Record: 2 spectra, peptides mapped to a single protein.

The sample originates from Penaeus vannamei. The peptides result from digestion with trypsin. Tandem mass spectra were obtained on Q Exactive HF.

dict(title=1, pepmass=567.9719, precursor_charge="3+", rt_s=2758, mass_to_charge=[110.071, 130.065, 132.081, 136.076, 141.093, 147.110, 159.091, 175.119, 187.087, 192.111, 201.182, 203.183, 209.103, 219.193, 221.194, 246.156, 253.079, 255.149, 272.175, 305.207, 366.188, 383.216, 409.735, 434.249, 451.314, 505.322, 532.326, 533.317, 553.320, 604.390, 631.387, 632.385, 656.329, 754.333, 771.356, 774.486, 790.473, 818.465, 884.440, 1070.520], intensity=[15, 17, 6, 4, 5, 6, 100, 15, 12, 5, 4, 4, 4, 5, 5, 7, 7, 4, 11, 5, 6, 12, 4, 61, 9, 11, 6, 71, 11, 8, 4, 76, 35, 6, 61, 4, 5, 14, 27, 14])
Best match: (+304.21)-EVVWIDCGIHAR
P(correct): 99%
Peaks accounted for:
immonium H 110.07
immonium W 159.09
y1 175.12
y3^2+ 192.11
internal HA 209.10
y2 246.16
y3-NH3 366.19
y3 383.22
y5 553.32
b3 632.39
y6 656.33
y7-NH3 754.33
y7 771.36
a4 790.47
b4 818.47
y8 884.44
y9 1070.52

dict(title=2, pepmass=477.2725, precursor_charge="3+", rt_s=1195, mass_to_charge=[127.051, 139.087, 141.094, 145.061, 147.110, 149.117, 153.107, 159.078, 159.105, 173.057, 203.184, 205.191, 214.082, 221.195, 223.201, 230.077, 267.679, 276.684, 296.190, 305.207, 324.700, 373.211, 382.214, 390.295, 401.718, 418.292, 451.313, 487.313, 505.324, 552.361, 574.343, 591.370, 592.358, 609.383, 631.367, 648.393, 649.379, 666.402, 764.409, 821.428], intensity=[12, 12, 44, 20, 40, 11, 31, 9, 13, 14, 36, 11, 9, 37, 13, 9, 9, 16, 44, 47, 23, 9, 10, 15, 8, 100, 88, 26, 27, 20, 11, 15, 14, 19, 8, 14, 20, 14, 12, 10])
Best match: (+304.21)-ISSGN(+0.98)GGTK(+304.21)
P(correct): 99%
Peaks accounted for:
internal SG-H2O 127.05
internal SG 145.06
internal GN(+0.98)G 230.08
y2-H2O^2+ 267.68
y2^2+ 276.68
y3-H2O^2+ 296.19
y4-H2O^2+ 324.70
y5-H2O^2+ 382.21
a1 390.30
b1 418.29
y1 451.31
b2-H2O 487.31
b2 505.32
y2 552.36
b3-H2O 574.34
y3-H2O 591.37
b3 592.36
y3 609.38
b4-H2O 631.37
y4-H2O 648.39
b4 649.38
y4 666.40
b5 764.41
b6 821.43

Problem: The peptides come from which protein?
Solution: Carboxypeptidase A2-like (C7M84_015306, A0A423U9K3).

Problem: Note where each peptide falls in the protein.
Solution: ISSGNGGTK (187-195), EVVWIDCGIHAR (196-207).

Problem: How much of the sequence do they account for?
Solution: 7% (21 of 302 residues).